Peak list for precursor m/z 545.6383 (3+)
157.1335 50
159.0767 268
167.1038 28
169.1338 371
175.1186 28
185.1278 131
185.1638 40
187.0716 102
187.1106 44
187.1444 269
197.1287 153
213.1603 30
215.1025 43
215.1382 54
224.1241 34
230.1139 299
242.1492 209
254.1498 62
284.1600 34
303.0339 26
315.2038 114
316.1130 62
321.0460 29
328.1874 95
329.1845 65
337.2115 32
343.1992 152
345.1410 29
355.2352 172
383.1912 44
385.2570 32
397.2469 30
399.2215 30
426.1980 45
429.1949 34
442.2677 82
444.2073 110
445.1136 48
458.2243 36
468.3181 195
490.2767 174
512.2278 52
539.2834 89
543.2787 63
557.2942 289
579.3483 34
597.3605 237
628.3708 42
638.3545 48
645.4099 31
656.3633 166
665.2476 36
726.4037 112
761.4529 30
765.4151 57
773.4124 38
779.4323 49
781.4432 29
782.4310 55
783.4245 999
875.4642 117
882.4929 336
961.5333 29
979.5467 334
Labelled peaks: b2 = 159.0767; int. VP-CO = 169.1338; y1 = 185.1278; int. IV-CO = 185.1638; int. GE = 187.0716; int. VP = 197.1287; int. IV = 213.1603; int. VD = 215.1025; b3 = 230.1139; y2 = 242.1492; int. PVG = 254.1498; a4 = 315.2038; int. GEE = 316.1130; int. IVD = 328.1874; b4 = 343.1992; y3 = 355.2352; int. PVGE = 383.1912; int. AIVD = 399.2215; b5 = 442.2677; y4 = 468.3181; y9(2+) = 490.2767; b6-H2O = 539.2834; b6 = 557.2942; y5-H2O = 579.3483; y5 = 597.3605; a7 = 628.3708; b7-H2O = 638.3545; b7 = 656.3633; y6 = 726.4037; y7-H2O = 765.4151; y7 = 783.4245; y8 = 882.4929; y9-H2O = 961.5333; y9 = 979.5467
Top hit: TGAIVDVPVGEELLGR[+10.0083]
Match confidence: 0.99
Also possible: none close
Modified residues: a heavy SILAC label on R16
Chemical formula: C65[13C]6H121N15[15N]4O24
Matched intensity: 78%
Bonds covered: 14 of 15
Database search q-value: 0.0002
Organism: Homo sapiens

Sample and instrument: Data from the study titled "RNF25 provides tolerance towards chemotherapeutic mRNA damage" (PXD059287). Derived from Homo sapiens. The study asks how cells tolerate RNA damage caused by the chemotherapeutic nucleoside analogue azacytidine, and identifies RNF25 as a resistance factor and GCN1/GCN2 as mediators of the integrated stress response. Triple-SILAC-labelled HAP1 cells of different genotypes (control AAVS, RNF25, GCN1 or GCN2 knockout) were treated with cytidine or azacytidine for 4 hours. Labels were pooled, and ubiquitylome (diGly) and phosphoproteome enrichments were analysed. Sample conditions: strain: HAP1; material: cells; dose: 5 µM; time: 4 hours; extract: diGly (ubiquitin remnant) peptide enrichment. Enzymatic digestion was performed using trypsin. Fragmentation by HCD; spectra measured on Q Exactive Plus.